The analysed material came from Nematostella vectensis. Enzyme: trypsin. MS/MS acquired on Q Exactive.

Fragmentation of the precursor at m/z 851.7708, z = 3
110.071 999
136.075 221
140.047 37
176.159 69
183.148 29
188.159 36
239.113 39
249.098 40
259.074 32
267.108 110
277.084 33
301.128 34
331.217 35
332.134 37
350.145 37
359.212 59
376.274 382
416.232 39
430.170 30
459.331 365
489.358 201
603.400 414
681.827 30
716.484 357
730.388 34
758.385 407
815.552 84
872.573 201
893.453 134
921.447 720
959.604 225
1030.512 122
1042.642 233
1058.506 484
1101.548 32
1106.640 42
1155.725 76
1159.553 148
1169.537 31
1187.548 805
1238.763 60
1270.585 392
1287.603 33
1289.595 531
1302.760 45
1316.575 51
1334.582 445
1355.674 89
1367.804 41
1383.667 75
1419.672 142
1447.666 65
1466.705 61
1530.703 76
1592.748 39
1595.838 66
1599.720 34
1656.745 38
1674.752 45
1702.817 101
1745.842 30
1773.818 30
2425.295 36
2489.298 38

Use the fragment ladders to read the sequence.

The precursor sits at m/z 851.7708 with charge 3+, so the neutral mass is 2552.291 Da.

y ladder, starting at 19.018 for water plus a proton, read from the C-terminus:
y1 376.274: +357.256 = K(+229.16)
y2 489.358: +113.084 = L/I
y3 603.400: +114.042 = N
y4 716.484: +113.084 = L/I
y5 815.552: +99.068 = V
y6 872.573: +57.021 = G
y7 959.604: +87.031 = S
y8 1106.640: +147.036 = M(+15.99)
Between the last y ion and the whole peptide (MH+): 1446.66 = a stretch of undetermined residues

b series read N-terminus first; origin at a proton (1.007):
b1 359.212: +358.205 = E with the terminal +229.16
b2 416.232: +57.020 = G
b? 758.385: +342.153 = a stretch of undetermined residues
b? 921.447: +163.062 = Y
b? 1058.506: +137.059 = H
b? 1187.548: +129.042 = E
b? 1334.582: +147.034 = M(+15.99)
b? 1447.666: +113.084 = L/I

From these steps alone: (+229.16)-EG<gap 342.153>YHEM(+15.99)LM(+15.99)SGVLNLK(+229.16). I and L are not distinguished.

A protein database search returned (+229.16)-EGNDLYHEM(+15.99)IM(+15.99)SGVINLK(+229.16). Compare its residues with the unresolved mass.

NDL accounts for the 342.153 gap (calc. 342.154).
Whole peptide: calculated 2552.302 Da, measured 2552.291.

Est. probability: 99%
Interpreted peaks: 110.071 [imm(H)]; 136.075 [imm(Y)]; 239.113 [internal HE-CO]; 249.098 [internal HE-H2O]; 259.074 [internal EM(+15.99)-H2O]; 267.108 [internal HE]; 277.084 [internal EM(+15.99)]; 301.128 [internal YH]; 331.217 [a1]; 359.212 [b1]; 376.274 [y1]; 416.232 [b2]; 430.170 [internal YHE]; 489.358 [y2]; 603.400 [y3]; 716.484 [y4]; 730.388 [a5]; 758.385 [b5]; 815.552 [y5]; 872.573 [y6]; 893.453 [a6]; 921.447 [b6]; 959.604 [y7]; 1030.512 [a7]; 1042.642 [y8-CH4SO]; 1058.506 [b7]; 1106.640 [y8]; 1155.725 [y9-CH4SO]; 1159.553 [a8]; 1169.537 [b8-H2O]; 1187.548 [b8]; 1270.585 [b9-CH4SO]; 1302.760 [y10-CH4SO]; 1316.575 [b9-H2O]; 1334.582 [b9]; 1383.667 [b10-CH4SO]; 1419.672 [a10]; 1447.666 [b10]; 1530.703 [b11-CH4SO]; 1674.752 [b13-CH4SO]; 1773.818 [b14-CH4SO]